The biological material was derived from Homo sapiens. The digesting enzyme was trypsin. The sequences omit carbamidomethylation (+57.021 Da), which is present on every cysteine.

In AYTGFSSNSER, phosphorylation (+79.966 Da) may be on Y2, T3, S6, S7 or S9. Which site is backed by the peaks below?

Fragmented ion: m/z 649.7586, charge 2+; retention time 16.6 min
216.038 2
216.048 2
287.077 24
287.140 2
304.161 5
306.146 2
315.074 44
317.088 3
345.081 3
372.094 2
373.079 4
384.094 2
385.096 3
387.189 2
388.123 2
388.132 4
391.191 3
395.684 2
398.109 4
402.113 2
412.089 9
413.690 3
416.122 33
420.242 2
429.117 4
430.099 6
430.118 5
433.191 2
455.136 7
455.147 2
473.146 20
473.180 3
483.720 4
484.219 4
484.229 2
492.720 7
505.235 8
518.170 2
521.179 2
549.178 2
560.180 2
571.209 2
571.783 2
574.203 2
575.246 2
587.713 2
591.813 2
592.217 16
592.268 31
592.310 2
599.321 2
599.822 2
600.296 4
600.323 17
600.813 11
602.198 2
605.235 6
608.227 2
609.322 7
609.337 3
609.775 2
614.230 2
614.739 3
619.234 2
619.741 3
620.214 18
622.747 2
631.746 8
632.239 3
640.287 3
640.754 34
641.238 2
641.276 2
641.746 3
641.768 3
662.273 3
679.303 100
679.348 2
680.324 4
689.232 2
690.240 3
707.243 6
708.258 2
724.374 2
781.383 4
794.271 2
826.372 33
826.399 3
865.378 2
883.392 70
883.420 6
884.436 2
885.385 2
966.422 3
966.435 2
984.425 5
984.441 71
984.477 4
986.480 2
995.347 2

The modification resides on Y2; written in full, AY[Phospho]TGFSSNSER. A fit to b2 at 315.074, y9++ at 492.720 and y9 at 984.441 is obtained with Y2 and not with T3. With the modification on Y2 there is a fit to y6 at 679.303, y8 at 883.392 and y9 at 984.441; with it on S6 there is not. Take y6 at 679.303, y8 at 883.392 and y9 at 984.441: this evidence fits Y2 and not S7.

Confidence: almost certain
Explained peaks: [(287.077, "a2"), (287.140, "y2-NH3"), (304.161, "y2"), (306.146, "TGF internal"), (315.074, "b2"), (388.123, "a3"), (391.191, "y3"), (398.109, "b3-H2O"), (413.690, "y7++"), (416.122, "b3"), (433.191, "y8-H2O++"), (455.136, "b4-H2O"), (473.146, "b4"), (483.720, "y9-H2O++"), (484.219, "y9-NH3++"), (492.720, "y9++"), (505.235, "y4"), (549.178, "Y[Phospho]TGF internal"), (575.246, "y5-NH3"), (592.217, "a5"), (592.268, "y5"), (602.198, "b5-H2O"), (605.235, "y10-H2O++"), (614.230, "y10++"), (620.214, "b5"), (640.754, "precursor-H2O++"), (641.238, "precursor-NH3++"), (662.273, "y6-NH3"), (679.303, "y6"), (689.232, "b6-H2O"), (707.243, "b6"), (794.271, "b7"), (826.372, "y7"), (865.378, "y8-H2O"), (883.392, "y8"), (966.422, "y9-H2O"), (984.441, "y9"), (995.347, "b9")]